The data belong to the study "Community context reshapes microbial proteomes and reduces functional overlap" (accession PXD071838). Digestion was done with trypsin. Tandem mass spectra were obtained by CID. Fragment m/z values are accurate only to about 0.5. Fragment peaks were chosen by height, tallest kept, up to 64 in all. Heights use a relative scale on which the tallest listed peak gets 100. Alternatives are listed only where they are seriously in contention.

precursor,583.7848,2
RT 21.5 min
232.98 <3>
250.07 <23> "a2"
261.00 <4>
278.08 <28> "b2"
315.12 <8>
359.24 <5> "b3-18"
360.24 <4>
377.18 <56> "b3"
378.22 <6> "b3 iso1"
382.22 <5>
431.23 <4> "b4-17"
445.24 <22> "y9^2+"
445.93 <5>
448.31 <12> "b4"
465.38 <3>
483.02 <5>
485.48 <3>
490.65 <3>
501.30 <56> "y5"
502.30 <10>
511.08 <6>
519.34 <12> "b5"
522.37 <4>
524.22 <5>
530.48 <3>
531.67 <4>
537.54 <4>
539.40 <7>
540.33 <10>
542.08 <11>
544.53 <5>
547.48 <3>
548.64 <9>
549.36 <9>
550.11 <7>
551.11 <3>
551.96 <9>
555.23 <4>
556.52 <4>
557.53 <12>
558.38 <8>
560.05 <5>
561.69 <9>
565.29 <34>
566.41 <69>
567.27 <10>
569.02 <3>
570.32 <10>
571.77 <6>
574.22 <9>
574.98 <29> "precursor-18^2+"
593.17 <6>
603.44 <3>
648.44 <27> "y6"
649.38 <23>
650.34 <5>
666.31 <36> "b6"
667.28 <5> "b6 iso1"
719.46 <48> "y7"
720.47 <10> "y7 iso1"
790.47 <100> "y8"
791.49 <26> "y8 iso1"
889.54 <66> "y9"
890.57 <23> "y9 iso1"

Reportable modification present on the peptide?
Yes, the peptide bears oxidation on M6.

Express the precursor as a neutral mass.
1165.555 Da, found by subtracting 1.00728 from the m/z and multiplying the difference by 2.

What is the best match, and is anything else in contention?
NYVAAM[+15.9949]PAGTR
Posterior probability: 0.99
Also possible: none